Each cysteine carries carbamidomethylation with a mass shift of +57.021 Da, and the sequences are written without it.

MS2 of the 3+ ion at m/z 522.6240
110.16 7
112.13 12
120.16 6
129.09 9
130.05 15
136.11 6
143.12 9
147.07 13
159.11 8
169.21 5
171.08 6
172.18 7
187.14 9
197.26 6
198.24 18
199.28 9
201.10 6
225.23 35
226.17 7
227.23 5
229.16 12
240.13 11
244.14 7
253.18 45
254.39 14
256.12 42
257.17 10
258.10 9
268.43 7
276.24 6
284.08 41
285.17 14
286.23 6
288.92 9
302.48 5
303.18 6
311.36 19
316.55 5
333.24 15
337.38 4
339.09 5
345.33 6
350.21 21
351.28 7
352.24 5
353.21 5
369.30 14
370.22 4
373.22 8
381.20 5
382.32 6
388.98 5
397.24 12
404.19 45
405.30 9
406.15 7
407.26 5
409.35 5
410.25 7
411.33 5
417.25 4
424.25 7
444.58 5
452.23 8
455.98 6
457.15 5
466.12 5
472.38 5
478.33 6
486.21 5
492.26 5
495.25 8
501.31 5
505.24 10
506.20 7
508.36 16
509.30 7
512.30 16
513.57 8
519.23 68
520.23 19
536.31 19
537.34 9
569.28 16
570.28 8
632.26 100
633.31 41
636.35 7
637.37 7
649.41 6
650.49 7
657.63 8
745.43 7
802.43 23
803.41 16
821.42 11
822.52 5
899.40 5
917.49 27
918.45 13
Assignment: (+26.02)-LLPWIDGLLDAGEK
Posterior probability: 85%
Modified residues: an acetaldehyde adduct on the N-terminus | Calculated monoisotopic mass: 1564.8501 Da | Precursor error: +0.0 ppm | Cleavages seen: 12 of 13 | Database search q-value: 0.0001 | Measured neutral mass: 1564.850 Da | Residues whose order the peaks leave open: L1-L2
Ion assignments:
112.13,a1
129.09,y1-H2O
130.05,y1-NH3
147.07,y1
159.11,imm. W
225.23,a2
253.18,b2
276.24,y2
333.24,y3
350.21,b3
351.28,b3 isotope
373.22,y7++
404.19,y4
405.30,y4 isotope
508.36,a4
519.23,y5
520.23,y5 isotope
536.31,b4
537.34,b4 isotope
632.26,y6
633.31,y6 isotope
649.41,b5
745.43,y7
802.43,y8
821.42,b7
822.52,b7 isotope
917.49,y9
918.45,y9 isotope

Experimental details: The sample comes from Salmonella phage SPN3US. Sample details: material: cells; medium: M9CA medium with glucose. The digesting enzyme was trypsin. Data were collected on Orbitrap Fusion Lumos. Fragments were measured at unit resolution, so match them within 0.5 m/z.